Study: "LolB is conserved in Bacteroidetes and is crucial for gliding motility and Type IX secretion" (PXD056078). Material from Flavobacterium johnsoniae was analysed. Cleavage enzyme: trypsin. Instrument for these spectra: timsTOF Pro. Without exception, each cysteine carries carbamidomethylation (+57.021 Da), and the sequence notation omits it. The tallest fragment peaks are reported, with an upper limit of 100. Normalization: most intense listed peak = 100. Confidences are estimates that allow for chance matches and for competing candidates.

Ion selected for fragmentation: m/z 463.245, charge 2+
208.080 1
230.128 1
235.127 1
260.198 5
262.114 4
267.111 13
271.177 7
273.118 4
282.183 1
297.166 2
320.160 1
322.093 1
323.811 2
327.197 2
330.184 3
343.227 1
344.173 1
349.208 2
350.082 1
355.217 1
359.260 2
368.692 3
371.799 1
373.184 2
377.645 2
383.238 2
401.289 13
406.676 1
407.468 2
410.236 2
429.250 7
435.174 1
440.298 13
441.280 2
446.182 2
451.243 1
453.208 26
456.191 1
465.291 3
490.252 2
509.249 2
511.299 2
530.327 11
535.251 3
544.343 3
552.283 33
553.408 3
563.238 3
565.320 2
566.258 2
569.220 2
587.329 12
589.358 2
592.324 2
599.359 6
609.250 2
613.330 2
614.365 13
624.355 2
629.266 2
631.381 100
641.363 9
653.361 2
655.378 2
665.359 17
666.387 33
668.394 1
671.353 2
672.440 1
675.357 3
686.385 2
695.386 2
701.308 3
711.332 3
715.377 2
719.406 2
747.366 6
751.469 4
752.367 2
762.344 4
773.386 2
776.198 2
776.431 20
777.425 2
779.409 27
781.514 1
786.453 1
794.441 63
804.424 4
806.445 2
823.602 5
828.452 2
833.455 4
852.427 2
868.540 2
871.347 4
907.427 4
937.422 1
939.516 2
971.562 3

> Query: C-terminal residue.
Arginine, R.

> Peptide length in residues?
7 residues in total.

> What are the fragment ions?
401.29: y3
530.33: y4
631.38: y5
794.44: y6
271.18: y2-NH3
776.43: y6-H2O
777.43: y6-NH3
267.11: a2

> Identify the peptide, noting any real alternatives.
MYTEILR 98%